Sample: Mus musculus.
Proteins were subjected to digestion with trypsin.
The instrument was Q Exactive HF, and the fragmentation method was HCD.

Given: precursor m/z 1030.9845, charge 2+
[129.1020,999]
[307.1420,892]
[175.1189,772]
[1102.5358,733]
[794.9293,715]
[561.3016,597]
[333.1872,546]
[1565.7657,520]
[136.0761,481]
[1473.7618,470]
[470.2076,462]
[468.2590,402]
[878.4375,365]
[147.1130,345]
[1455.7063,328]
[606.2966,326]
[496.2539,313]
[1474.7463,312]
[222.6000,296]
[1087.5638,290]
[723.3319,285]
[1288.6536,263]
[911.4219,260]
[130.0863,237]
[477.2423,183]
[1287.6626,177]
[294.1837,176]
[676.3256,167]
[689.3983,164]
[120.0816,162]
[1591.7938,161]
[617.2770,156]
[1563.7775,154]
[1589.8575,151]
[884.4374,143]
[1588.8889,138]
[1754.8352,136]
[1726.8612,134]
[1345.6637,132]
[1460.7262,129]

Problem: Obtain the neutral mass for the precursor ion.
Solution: A neutral mass of 2059.954 Da follows from (m/z − 1.00728) × 2.

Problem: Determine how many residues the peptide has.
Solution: A total of 17 residues.

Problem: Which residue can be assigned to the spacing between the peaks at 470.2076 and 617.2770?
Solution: For a gap of 147.0694, the match is phenylalanine (F), with residue mass 147.0684.

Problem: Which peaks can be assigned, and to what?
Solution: 147.1130 = y1 +K, 307.1420 = y2 +C(+57.02), 470.2076 = y3 +Y, 617.2770 = y4 +F, 1455.7063 = y11, 911.4219 = y15(2+), 606.2966 = b6, 1087.5638 = b10, 1345.6637 = b12 +EE, 1591.7938 = b14 +VF, 1754.8352 = b15 +Y, 129.1020 = y1-18, 130.0863 = y1-17, 1563.7775 = a14, 120.0816 = immonium F, 136.0761 = immonium Y

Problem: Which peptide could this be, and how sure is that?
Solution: {"(-17.03)-QKPPGDLRPDEEVFYC(+57.02)K": 0.99}

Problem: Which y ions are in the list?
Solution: y1, y2, y3, y4, y11 and y15.

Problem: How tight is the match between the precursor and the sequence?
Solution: Since the calculated m/z is 1030.9909, the error works out to -6.2 ppm.

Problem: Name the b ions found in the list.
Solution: b6, b10, b12, b14 and b15.

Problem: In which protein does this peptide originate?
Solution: Bromodomain adjacent to zinc finger domain protein 1A (Baz1a, O88379), residues 12 to 28.